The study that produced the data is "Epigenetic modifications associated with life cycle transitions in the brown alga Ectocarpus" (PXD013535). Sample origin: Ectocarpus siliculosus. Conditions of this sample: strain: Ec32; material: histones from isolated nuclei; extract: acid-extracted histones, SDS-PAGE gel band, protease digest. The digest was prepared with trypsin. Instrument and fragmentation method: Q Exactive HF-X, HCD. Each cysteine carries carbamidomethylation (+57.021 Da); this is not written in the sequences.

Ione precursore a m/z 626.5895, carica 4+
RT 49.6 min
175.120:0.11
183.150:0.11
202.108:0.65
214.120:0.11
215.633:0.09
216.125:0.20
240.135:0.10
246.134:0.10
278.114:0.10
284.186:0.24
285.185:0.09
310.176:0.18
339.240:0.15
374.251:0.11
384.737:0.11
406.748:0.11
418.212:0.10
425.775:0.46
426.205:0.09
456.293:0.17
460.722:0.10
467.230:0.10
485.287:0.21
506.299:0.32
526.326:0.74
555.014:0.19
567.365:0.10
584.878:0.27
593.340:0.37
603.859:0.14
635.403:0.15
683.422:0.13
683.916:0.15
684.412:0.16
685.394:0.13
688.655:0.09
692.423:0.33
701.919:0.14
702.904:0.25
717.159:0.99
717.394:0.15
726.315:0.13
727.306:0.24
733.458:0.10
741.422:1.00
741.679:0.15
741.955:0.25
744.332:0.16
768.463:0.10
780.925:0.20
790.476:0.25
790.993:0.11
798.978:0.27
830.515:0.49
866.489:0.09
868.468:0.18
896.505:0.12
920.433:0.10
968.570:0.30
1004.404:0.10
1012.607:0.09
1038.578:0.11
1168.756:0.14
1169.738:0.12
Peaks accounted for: y7 (830.515), y12^2 (692.423), y4 (506.299), y10^2 (584.878), y14^2 (798.978), y13^2 (741.955), b6-17 (727.306), y2 (310.176), b6 (744.332), internal PVKPVY (684.412), y11^2 (635.403), internal PLK (339.240), y12-17^2 (683.916), y10 (1168.756), y12-18^2 (683.422), b6-18 (726.315), y6 (733.458), b2-17 (240.135), b8-17 (1004.404)
Top hit: QKDAWDYNVNTPLKPVKPVYK, 0.99
Mods: none; Precursor mass error: +0.7 ppm; Backbone bonds with an ion: 10 of 20; Order not shown by the fragments: Q1-D6, P12-K14, V16-K17, P18-V19, Y20-K21